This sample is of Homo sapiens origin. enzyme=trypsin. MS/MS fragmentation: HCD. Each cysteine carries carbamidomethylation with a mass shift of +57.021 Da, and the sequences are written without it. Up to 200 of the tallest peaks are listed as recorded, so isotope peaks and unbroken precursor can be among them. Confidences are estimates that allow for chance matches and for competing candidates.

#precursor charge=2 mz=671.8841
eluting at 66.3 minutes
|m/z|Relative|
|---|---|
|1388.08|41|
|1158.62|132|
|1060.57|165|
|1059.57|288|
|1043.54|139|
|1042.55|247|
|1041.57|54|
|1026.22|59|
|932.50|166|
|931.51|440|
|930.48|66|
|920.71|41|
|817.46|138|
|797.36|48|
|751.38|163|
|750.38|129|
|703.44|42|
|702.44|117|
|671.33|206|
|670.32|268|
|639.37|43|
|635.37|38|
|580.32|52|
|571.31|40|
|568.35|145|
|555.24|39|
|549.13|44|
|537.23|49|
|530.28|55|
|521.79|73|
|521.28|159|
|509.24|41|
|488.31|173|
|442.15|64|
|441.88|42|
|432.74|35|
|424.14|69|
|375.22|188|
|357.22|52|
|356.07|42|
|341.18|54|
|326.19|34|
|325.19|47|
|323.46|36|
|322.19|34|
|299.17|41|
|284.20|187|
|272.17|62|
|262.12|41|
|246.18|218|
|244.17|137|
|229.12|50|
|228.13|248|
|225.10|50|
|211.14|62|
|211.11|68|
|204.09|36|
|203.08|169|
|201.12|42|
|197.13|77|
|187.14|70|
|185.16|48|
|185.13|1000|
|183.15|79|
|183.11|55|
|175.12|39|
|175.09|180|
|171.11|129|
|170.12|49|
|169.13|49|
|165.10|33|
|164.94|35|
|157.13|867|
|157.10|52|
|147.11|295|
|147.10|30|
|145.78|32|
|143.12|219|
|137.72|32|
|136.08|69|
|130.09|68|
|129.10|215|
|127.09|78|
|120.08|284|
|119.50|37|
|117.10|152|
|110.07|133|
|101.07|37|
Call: ALVQNDTLLQ[Deamidated]VK [99%]
Error: +2.4 ppm | Protein match: Histone H1.10 (H1-10, Q92522) | Protein's organism: Homo sapiens | Observed mass: 1341.754 Da | Residues the ladder does not order: A1-L2, T7-L8
Annotation: b2 (185.13), a2 (157.13), y8 (931.51), y1 (147.11), y9 (1059.57), VQ internal (228.13), y9-NH3 (1042.55), y2 (246.18), y1-H2O (129.10), y3 (375.22), b3 (284.20), y4 (488.31), y9 iso1 (1060.57), y9-H2O²⁺ (521.28), y7 (817.46), y10 (1158.62), y6 (702.44), y9-H2O²⁺ iso1 (521.79), y1-NH3 (130.09), y9²⁺ (530.28), y9-H2O (1041.57), y3-H2O (357.22), Q[Deamidated]V internal (229.12), y6 iso1 (703.44), Q[Deamidated]V-CO internal (201.12), y10-NH3²⁺ (571.31), Q immonium (101.07)